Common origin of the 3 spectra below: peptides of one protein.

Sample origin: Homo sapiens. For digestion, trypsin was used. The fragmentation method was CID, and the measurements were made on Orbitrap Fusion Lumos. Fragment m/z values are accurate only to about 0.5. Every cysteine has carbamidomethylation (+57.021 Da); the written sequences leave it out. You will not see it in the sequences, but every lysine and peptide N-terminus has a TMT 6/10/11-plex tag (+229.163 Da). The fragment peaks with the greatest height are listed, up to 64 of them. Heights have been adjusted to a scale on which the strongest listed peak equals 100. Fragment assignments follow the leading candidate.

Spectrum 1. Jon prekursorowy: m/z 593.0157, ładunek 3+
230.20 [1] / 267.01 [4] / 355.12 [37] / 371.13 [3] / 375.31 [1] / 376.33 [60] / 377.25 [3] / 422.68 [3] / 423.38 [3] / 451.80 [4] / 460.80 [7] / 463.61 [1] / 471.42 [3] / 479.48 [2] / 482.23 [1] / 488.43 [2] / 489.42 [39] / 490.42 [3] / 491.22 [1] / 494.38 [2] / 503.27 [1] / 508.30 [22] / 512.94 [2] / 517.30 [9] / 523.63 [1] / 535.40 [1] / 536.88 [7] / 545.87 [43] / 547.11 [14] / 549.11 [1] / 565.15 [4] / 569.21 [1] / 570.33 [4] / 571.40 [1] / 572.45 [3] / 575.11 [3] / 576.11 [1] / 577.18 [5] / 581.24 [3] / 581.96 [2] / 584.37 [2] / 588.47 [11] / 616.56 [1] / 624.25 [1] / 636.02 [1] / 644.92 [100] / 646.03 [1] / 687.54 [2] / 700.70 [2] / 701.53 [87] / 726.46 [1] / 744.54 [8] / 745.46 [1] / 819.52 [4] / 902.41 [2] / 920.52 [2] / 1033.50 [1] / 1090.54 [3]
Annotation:
376.33  y1
377.25  y1 isotope
451.80  b6-H2O²⁺
460.80  b6²⁺
489.42  y2
490.42  y2 isotope
508.30  b7-H2O²⁺
517.30  b7²⁺
536.88  b8-H2O²⁺
545.87  b8²⁺
588.47  y3
644.92  b10²⁺
687.54  y4
701.53  b11²⁺
744.54  y5
745.46  y5 isotope
819.52  b5
920.52  b6
1090.54  b8
Potential peptides:
1) ETCAQTLGVVLK [0.99]

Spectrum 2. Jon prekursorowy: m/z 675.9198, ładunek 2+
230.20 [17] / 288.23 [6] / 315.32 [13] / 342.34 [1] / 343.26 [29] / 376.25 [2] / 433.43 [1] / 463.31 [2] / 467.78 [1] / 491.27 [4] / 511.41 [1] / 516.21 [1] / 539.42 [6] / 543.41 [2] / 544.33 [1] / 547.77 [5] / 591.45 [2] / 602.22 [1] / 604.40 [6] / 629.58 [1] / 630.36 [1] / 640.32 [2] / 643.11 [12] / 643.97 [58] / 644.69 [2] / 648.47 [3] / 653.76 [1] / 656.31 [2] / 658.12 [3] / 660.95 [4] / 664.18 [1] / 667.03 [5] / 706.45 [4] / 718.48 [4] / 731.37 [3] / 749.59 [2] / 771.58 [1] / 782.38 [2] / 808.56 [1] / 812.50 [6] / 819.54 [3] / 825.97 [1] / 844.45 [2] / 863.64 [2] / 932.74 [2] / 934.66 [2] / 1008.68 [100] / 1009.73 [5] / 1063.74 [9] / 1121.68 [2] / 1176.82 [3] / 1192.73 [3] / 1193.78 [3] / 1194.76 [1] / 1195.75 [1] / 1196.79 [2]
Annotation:
288.23  y2
315.32  a1
343.26  b1
539.42  b3
667.03  p-H2O²⁺
749.59  b5
812.50  y7
863.64  b6
934.66  b7
1008.68  y9
1009.73  y9 isotope
1063.74  b8
1176.82  b9
Potential peptides:
1) IPVPINAELR [0.99]

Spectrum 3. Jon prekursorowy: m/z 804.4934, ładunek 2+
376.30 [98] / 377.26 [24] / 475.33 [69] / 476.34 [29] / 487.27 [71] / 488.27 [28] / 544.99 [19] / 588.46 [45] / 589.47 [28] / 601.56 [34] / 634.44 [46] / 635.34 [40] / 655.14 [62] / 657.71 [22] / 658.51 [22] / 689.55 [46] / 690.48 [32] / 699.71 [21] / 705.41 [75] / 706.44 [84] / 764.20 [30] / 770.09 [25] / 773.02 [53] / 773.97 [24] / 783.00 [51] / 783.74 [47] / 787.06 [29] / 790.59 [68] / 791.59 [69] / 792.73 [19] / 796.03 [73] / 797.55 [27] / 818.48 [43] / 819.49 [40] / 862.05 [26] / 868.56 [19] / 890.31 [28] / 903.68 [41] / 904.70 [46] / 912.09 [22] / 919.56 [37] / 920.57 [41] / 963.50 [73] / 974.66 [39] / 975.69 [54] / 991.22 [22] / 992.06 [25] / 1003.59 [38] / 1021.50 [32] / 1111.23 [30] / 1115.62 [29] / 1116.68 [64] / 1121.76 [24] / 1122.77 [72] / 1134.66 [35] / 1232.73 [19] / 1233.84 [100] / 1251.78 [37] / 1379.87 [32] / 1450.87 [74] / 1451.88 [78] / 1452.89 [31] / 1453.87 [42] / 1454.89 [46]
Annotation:
376.30  y1
377.26  y1 isotope
475.33  y2
476.34  y2 isotope
487.27  b3
488.27  b3 isotope
588.46  y3
634.44  b4
689.55  y4
705.41  b5
790.59  y5
818.48  b6
903.68  y6
919.56  b7
974.66  y7
1115.62  b9-H2O
1121.76  y8
1232.73  b10
Potential peptides:
1) GAEFALTTIVK [0.99]

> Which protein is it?
TATA-binding protein-associated factor 172 (BTAF1, O14981).